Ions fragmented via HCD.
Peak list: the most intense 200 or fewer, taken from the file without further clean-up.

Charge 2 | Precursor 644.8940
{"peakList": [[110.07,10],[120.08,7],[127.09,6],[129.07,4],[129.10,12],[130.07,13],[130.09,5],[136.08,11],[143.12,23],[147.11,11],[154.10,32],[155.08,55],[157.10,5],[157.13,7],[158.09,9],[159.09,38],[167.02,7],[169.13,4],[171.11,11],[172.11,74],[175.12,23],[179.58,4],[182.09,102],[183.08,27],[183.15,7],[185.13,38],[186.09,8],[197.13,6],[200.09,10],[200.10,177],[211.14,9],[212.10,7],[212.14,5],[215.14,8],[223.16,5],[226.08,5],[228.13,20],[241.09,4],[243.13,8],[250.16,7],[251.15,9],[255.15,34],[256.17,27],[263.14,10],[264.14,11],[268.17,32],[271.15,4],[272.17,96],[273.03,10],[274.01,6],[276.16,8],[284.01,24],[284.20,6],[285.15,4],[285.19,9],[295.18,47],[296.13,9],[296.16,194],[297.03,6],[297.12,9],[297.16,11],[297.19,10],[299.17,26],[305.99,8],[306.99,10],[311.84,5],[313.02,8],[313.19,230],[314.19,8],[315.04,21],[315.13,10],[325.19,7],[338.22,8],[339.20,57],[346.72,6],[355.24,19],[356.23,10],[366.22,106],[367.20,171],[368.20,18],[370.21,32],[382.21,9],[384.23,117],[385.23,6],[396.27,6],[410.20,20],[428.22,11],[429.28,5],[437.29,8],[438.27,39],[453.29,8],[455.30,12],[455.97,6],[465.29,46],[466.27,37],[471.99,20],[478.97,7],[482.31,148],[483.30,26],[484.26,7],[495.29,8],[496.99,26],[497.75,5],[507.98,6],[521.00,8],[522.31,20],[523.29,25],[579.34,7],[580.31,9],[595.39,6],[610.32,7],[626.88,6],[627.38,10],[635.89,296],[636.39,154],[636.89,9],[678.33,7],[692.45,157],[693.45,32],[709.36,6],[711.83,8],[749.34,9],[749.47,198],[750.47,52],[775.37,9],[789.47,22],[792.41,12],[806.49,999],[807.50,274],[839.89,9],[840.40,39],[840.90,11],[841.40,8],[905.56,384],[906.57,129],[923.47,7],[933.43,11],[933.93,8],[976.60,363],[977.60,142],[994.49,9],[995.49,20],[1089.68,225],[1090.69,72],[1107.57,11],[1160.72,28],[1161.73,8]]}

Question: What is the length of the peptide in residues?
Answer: It contains 13 residues.

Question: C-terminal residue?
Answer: The residue is arginine (R).

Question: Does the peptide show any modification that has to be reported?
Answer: No, none to report.

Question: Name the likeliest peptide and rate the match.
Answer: QALAVGGPLPLPR
Confidence: 0.99
Alternatives: none found

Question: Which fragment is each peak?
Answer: [(175.12, "y1"), (272.17, "y2"), (482.31, "y4"), (595.39, "y5"), (692.45, "y6"), (346.72, "y6^2"), (749.47, "y7"), (806.49, "y8"), (905.56, "y9"), (453.29, "y9^2"), (976.60, "y10"), (1089.68, "y11"), (1160.72, "y12"), (200.10, "b2"), (313.19, "b3"), (384.23, "b4"), (158.09, "y1-NH3"), (255.15, "y2-NH3"), (182.09, "b2-H2O"), (183.08, "b2-NH3"), (295.18, "b3-H2O"), (296.16, "b3-NH3"), (366.22, "b4-H2O"), (367.20, "b4-NH3"), (465.29, "b5-H2O"), (466.27, "b5-NH3"), (522.31, "b6-H2O"), (523.29, "b6-NH3"), (580.31, "b7-NH3"), (789.47, "b9-H2O"), (172.11, "a2"), (285.19, "a3"), (356.23, "a4"), (635.89, "precursor-H2O^2"), (127.09, "internal GP-CO"), (129.10, "internal VG-CO"), (143.12, "internal AV-CO"), (155.08, "internal GP"), (157.10, "internal VG"), (157.13, "internal AL-CO"), (171.11, "internal AV"), (183.15, "internal PL-CO"), (185.13, "internal AL"), (211.14, "internal PL"), (212.10, "internal GGP"), (228.13, "internal AVG"), (256.17, "internal ALA"), (268.17, "internal GPL"), (284.20, "internal LAV"), (285.15, "internal AVGG"), (325.19, "internal GGPL"), (355.24, "internal ALAV"), (297.16, "b3-NH3 13C"), (314.19, "b3 13C"), (368.20, "b4-NH3 13C"), (385.23, "b4 13C"), (636.39, "precursor-H2O^2 13C"), (636.89, "precursor-H2O^2 13C2"), (693.45, "y6 13C"), (750.47, "y7 13C"), (807.50, "y8 13C"), (906.57, "y9 13C"), (977.60, "y10 13C"), (1090.69, "y11 13C")]

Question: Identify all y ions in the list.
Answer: y1, y2, y4, y5, y6, y7, y8, y9, y10, y11 and y12.